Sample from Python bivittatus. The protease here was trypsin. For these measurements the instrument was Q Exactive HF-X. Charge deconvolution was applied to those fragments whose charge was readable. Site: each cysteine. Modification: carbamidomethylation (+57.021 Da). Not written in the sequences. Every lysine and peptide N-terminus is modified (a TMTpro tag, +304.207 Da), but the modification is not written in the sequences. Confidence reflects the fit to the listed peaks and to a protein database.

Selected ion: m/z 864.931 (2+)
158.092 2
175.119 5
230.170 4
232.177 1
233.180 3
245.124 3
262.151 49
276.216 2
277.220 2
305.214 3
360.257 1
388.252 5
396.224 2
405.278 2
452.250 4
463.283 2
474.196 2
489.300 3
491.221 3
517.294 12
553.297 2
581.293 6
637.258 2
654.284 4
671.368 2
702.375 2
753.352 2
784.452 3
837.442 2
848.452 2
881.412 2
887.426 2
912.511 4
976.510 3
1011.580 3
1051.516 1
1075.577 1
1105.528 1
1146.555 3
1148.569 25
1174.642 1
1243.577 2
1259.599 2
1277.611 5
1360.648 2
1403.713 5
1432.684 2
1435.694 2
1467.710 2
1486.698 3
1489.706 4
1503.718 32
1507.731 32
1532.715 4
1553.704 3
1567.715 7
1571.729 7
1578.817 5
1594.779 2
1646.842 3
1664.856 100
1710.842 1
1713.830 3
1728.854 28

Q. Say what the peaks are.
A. 175.119 (y1+ +R), 262.151 (y2+ +S), 491.221 (y5+ +GGD), 654.284 (y6+ +Y), 753.352 (y7+ +V), 881.412 (y8+ +Q), 1051.516 (y10+ +GL), 1148.569 (y11+ +P), 1277.611 (y12+ +E), 452.250 (b1+ +M[Oxidation]), 581.293 (b2+ +E), 848.452 (b5+ +PGL), 976.510 (b6+ +Q), 1075.577 (b7+ +V), 1467.710 (b11+), 158.092 (y1-NH3+), 245.124 (y2-NH3+), 474.196 (y5-NH3+), 637.258 (y6-NH3+), 1259.599 (y12-H2O+), 517.294 (b2-CH4SO+), 671.368 (b4-CH4SO+), 784.452 (b5-CH4SO+), 912.511 (b6-CH4SO+), 1011.580 (b7-CH4SO+), 1174.642 (b8-CH4SO+), 1403.713 (b11-CH4SO+), 553.297 (a2+), 1728.854 (parent+), 396.224 (int PGLQ), 305.214 (cleaved tag)

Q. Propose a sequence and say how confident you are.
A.
#1 M[Oxidation]EPGLQVYGGDSR	near certain, 99%

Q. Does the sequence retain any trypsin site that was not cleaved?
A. None present.